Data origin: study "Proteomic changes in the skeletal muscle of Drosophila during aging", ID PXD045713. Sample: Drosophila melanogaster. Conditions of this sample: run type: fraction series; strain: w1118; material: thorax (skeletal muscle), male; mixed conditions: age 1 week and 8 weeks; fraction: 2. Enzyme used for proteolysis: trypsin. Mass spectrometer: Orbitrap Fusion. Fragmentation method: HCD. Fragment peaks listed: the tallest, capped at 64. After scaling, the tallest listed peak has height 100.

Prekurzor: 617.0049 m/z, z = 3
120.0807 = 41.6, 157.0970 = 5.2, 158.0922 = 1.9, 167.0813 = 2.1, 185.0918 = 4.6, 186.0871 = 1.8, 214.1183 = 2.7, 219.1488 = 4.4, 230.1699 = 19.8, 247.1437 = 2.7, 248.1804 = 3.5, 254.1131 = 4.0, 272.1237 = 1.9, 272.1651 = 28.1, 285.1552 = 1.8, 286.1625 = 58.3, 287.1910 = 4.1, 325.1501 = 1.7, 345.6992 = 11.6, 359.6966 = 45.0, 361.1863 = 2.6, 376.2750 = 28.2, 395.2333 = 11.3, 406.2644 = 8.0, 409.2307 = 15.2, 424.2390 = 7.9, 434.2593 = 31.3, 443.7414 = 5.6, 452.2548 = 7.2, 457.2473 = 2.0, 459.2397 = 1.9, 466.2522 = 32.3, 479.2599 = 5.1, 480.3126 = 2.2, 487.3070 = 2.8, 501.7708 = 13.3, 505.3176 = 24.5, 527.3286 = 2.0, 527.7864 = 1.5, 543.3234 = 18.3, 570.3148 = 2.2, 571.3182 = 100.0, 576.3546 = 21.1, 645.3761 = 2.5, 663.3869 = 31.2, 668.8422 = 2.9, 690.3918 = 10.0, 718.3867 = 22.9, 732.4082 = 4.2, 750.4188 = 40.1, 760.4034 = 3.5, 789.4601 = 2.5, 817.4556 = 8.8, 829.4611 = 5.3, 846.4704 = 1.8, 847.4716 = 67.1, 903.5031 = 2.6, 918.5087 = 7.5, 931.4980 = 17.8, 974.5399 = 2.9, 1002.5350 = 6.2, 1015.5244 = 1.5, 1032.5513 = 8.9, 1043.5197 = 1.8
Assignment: [+229.1629]-GFHFVNAPSSAEK[+229.1629], confident
Modified residues: a TMT 6/10/11-plex tag on the N-terminus and a TMT 6/10/11-plex tag on K13 | Formula: C79[13C]8H131N19[15N]2O23 | Calculated mass: 1847.9936 Da | Precursor mass error: -0.4 ppm | Bonds covered: 12 of 12 | Precursor neutral mass: 1847.993 Da | Stretches of unproven order: none
Ions assigned: 120.0807 (F immonium), 157.0970 (internal PS-CO), 158.0922 (internal NA-CO), 167.0813 (internal PS-H2O), 185.0918 (internal PS), 186.0871 (internal NA), 214.1183 (internal VN), 219.1488 (internal FV-CO), 230.1699 (cleaved tag), 247.1437 (internal FV), 254.1131 (internal PSS-H2O), 272.1237 (internal PSS), 285.1552 (internal VNA), 286.1625 (b3++), 287.1910 (b1), 359.6966 (b4++), 361.1863 (internal FVN), 376.2750 (y1), 406.2644 (a2), 409.2307 (b5++), 424.2390 (y6++), 434.2593 (b2), 457.2473 (b6-H2O++), 466.2522 (b6++), 487.3070 (y2-H2O), 501.7708 (b7++), 505.3176 (y2), 543.3234 (a3), 571.3182 (b3), 576.3546 (y3), 645.3761 (y4-H2O), 663.3869 (y4), 690.3918 (a4), 718.3867 (b4), 732.4082 (y5-H2O), 750.4188 (y5), 789.4601 (a5), 817.4556 (b5), 829.4611 (y6-H2O), 847.4716 (y6), 903.5031 (a6), 918.5087 (y7), 931.4980 (b6), 974.5399 (a7), 1002.5350 (b7), 1015.5244 (y8-NH3), 1032.5513 (y8)